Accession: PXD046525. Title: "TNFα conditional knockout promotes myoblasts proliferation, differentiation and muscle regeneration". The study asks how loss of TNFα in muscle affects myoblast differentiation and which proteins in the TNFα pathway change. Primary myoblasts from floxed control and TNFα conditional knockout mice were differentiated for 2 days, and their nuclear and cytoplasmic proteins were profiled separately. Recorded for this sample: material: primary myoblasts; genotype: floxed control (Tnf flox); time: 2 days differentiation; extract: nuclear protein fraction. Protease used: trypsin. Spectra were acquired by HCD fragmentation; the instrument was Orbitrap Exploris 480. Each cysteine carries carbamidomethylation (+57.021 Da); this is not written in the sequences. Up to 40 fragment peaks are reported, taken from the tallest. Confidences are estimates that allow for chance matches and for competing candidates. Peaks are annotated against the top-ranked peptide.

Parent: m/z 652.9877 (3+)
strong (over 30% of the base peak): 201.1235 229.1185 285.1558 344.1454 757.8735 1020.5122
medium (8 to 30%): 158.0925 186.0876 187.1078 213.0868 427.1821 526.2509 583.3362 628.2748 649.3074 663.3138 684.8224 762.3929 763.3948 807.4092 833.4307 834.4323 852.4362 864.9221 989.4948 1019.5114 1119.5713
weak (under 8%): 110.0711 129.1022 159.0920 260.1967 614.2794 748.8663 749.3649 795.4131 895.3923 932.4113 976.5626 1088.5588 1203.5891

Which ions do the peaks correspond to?
260.1967	y2 +LK
583.3362	y4 +WH
795.4131	y6 +PD
852.4362	y7 +G
989.4948	y8 +H
1088.5588	y9 +V
1203.5891	y10 +D
757.8735	y13++ +PDV
807.4092	y14++ +V
864.9221	y15++ +D
229.1185	b2 +DI
344.1454	b3 +D
129.1022	y1-H2O
834.4323	y7-H2O
748.8663	y13-H2O++
749.3649	y13-NH3++
201.1235	a2
213.0868	internal PD
427.1821	internal DVPD
526.2509	internal PDVDV
649.3074	internal PDWHL
663.3138	internal PDVDVH
110.0711	H immonium
159.0920	W immonium

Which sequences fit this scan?
DIDVPDVDVHGPDWHLK
Posterior probability: 99%

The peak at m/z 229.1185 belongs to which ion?
m/z 229.1185 is b2: the first 2 residues (DI), charge 1+.